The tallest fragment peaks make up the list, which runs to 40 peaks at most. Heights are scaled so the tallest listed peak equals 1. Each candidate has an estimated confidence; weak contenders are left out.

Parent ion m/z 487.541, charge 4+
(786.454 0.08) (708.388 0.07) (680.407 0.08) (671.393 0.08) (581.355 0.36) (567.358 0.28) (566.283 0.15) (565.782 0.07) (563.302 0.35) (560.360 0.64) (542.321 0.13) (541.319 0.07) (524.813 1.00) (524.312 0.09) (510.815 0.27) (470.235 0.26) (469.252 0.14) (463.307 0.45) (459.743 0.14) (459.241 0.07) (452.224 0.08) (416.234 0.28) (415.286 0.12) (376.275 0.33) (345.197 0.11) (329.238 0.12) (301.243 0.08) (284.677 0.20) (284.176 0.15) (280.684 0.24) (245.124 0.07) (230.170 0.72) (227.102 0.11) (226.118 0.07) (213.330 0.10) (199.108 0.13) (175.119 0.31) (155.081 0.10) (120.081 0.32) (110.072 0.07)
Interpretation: (+229.16)-DAFAGK(+229.16)LPEPSK(+229.16)
Est. probability: 0.99
PTMs: a TMT 6/10/11-plex tag on the N-terminus, a TMT 6/10/11-plex tag on K6 and a TMT 6/10/11-plex tag on K12 | Molecular formula: C81[13C]12H150N17[15N]3O24 | Theoretical neutral mass: 1946.1445 Da | Cleavages seen: 8 of 11 | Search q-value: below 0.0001 | From protein: Kelch-like protein 41 (KLHL41, F6W4S0) | Taxon: Equus caballus | Stretches of unproven order: A4-K6, P8-E9
Ions assigned:
(786.454 0.08)(y5) (708.388 0.07)(?) (680.407 0.08)(?) (671.393 0.08)(y4-H2O) (581.355 0.36)(b7++) (567.358 0.28)(?) (566.283 0.15)(?) (565.782 0.07)(?) (563.302 0.35)(b3) (560.360 0.64)(y3) (542.321 0.13)(?) (541.319 0.07)(?) (524.813 1.00)(b6++) (524.312 0.09)(?) (510.815 0.27)(?) (470.235 0.26)(?) (469.252 0.14)(?) (463.307 0.45)(y2) (459.743 0.14)(?) (459.241 0.07)(?) (452.224 0.08)(?) (416.234 0.28)(b2) (415.286 0.12)(int(GK(+229.16))) (376.275 0.33)(y1) (345.197 0.11)(b1) (329.238 0.12)(?) (301.243 0.08)(?) (284.677 0.20)(?) (284.176 0.15)(?) (280.684 0.24)(y3++) (245.124 0.07)(?) (230.170 0.72)(cleaved tag) (227.102 0.11)(int(PE)) (226.118 0.07)(?) (213.330 0.10)(?) (199.108 0.13)(int(PE-CO)) (175.119 0.31)(?) (155.081 0.10)(?) (120.081 0.32)(immonium F) (110.072 0.07)(?)

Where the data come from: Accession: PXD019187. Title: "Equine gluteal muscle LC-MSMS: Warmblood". Sample organism: Equus caballus. Sample conditions: strain: Warmblood; material: gluteus medius muscle; mixed groups: myofibrillar myopathy and control horses in one TMT10 set; extract: RIPA buffer protein extract, tryptic peptides. The protease here was trypsin. Instrument = Q Exactive HF.